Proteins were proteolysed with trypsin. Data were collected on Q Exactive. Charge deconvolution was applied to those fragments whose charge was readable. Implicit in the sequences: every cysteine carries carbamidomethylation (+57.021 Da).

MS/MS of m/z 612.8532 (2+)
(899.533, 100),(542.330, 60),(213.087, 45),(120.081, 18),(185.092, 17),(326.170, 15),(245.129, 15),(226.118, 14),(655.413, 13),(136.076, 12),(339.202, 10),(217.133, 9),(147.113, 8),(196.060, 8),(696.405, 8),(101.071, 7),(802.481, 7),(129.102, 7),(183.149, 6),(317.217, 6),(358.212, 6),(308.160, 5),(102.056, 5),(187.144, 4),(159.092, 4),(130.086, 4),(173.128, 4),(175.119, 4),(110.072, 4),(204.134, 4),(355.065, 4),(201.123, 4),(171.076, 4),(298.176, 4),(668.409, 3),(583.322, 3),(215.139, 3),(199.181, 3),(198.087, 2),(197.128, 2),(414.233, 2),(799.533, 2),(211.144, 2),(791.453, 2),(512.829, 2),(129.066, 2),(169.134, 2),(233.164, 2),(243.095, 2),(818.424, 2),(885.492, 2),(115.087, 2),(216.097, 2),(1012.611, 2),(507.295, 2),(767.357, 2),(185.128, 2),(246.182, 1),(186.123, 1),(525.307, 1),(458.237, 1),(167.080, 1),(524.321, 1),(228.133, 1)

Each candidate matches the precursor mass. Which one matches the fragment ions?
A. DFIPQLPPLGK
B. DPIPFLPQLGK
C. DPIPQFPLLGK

B, DPIPFLPQLGK. A count of matched b and y ions gives 3 for A, 10 for B and 8 for C.

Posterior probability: 0.99
Interpreted peaks: [(147.113, "y1"), (204.134, "y2"), (317.217, "y3"), (542.330, "y5"), (655.413, "y6"), (802.481, "y7"), (899.533, "y8"), (1012.611, "y9"), (213.087, "b2"), (326.170, "b3"), (129.102, "y1-H2O"), (130.086, "y1-NH3"), (186.123, "y2-H2O"), (525.307, "y5-NH3"), (308.160, "b3-H2O"), (185.092, "a2"), (298.176, "a3"), (183.149, "int(PI-CO)"), (211.144, "int(PI)"), (217.133, "int(PF-CO)"), (226.118, "int(PQ)"), (245.129, "int(PF)"), (339.202, "int(LPQ)"), (358.212, "int(IPF)"), (583.322, "int(PFLPQ)"), (696.405, "int(PFLPQL)"), (101.071, "imm Q"), (120.081, "imm F")]